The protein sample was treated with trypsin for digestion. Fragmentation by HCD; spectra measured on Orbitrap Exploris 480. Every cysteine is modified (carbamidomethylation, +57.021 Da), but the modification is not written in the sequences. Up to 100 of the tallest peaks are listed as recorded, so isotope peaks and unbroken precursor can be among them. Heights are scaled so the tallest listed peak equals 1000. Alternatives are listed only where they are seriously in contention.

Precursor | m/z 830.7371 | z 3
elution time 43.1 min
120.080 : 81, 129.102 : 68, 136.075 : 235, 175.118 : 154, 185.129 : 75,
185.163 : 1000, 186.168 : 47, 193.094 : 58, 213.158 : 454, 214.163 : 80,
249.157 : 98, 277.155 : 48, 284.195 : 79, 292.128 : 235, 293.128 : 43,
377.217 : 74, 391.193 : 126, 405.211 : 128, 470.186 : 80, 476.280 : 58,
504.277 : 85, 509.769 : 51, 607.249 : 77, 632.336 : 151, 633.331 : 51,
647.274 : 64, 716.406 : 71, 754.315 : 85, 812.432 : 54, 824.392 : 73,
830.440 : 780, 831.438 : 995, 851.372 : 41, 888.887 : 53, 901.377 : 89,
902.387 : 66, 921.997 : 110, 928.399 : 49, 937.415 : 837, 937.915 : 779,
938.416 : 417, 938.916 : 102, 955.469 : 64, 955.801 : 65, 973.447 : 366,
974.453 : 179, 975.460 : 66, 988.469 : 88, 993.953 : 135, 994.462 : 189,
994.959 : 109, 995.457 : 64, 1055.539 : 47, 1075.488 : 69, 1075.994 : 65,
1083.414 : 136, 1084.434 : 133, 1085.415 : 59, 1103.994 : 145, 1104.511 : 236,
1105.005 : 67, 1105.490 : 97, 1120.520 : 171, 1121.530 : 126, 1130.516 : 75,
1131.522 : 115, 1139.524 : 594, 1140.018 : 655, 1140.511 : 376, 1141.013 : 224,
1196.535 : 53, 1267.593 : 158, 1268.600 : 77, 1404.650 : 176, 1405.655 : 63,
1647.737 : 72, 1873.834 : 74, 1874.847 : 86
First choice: VIAGYLPENEHFFPEDQITDR (0.99)
Formula: C113H164N28O36
Theoretical neutral mass: 2489.1863 Da
Intensity explained: 71%
Bonds covered: 15 of 20
Neutral mass: 2489.189 Da
Order not fixed by the main ion series: V1-I2, N9-E10, P14-D16, T19-D20
Assigned peaks: 120.080 is imm. F; 136.075 is imm. Y; 175.118 is y(1); 185.129 is IA internal; 185.163 is a(2); 186.168 is a(2) 13C; 213.158 is b(2); 214.163 is b(2) 13C; 249.157 is YL-CO internal; 277.155 is YL internal; 284.195 is b(3); 292.128 is AGY internal; 391.193 is y(3); 405.211 is IAGY internal; 470.186 is PENE internal; 476.280 is a(5); 504.277 is b(5); 632.336 is y(5); 754.315 is PENEHF internal; 888.887 is y(14) 2+; 928.399 is y(15)-H2O 2+; 937.415 is y(15) 2+; 937.915 is y(15) 2+ 13C; 938.416 is y(15) 2+ 13C2; 938.916 is y(15) 2+ 13C3; 973.447 is y(8); 974.453 is y(8) 13C; 975.460 is y(8) 13C2; 993.953 is b(17) 2+; 994.462 is b(17) 2+ 13C; 994.959 is b(17) 2+ 13C2; 995.457 is b(17) 2+ 13C3; 1075.488 is y(17) 2+; 1075.994 is y(17) 2+ 13C; 1103.994 is y(18) 2+; 1120.520 is y(9); 1121.530 is y(9) 13C; 1130.516 is y(19)-H2O 2+; 1139.524 is y(19) 2+; 1140.018 is y(19) 2+ 13C; 1140.511 is y(19) 2+ 13C2; 1141.013 is y(19) 2+ 13C3; 1267.593 is y(10); 1268.600 is y(10) 13C; 1404.650 is y(11); 1405.655 is y(11) 13C; 1647.737 is y(13); 1873.834 is y(15); 1874.847 is y(15) 13C